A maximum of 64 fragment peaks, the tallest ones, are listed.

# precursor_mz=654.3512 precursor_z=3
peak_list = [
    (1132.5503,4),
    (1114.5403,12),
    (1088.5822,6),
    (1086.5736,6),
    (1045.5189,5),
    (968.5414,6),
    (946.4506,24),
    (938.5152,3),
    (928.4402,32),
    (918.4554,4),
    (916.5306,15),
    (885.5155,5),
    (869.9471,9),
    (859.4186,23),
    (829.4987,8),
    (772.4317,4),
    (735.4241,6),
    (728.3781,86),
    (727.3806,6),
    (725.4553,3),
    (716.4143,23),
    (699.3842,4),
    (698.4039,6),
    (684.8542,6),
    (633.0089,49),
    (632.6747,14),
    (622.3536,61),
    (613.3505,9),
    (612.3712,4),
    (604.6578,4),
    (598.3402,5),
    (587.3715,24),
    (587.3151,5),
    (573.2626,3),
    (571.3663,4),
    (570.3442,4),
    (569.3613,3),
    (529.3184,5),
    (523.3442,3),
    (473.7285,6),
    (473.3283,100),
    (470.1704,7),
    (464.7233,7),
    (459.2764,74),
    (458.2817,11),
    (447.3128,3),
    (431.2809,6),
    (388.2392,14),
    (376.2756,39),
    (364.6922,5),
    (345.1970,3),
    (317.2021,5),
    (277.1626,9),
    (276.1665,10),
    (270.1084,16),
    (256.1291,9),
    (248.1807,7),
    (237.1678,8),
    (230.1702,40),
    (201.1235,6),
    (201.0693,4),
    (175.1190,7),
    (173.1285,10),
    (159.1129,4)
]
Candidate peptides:
- [+229.1629]-SAAPGDMSVSLENPK[+229.1629] - confident, 99%
Chemical formula: C78[13C]8H143N19[15N]2O28S
Monoisotopic mass: 1960.0341 Da
Explained intensity: 66%
Neutral mass: 1960.032 Da
Assigned peaks: y(2) (473.3283), b(6) (728.3781), b(3) (459.2764), intact tag (230.1702), y(1) (376.2756), b(8)-H2O (928.4402), b(8) (946.4506), y(3) (587.3715), y(4) (716.4143), b(7) (859.4186), PGD internal (270.1084), y(6) (916.5306), b(2) (388.2392), b(10)-H2O (1114.5403), SL-CO internal (173.1285), b(5) (613.3505), y(2)++ (237.1678), y(5) (829.4987), SL internal (201.1235), y(4)-H2O (698.4039), a(3) (431.2809), b(9) (1045.5189), b(1) (317.2021), b(10) (1132.5503), y(4)-NH3 (699.3842), y(3)-NH3 (570.3442), a(8) (918.4554), y(3)-H2O (569.3613)

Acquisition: Derived from Drosophila melanogaster. Sample details: run type: fraction series; strain: w1118; material: thorax (skeletal muscle), male; mixed conditions: age 1 week and 8 weeks; fraction: 12. Enzyme: trypsin. Peptides were fragmented with HCD and the spectra were recorded on Orbitrap Fusion.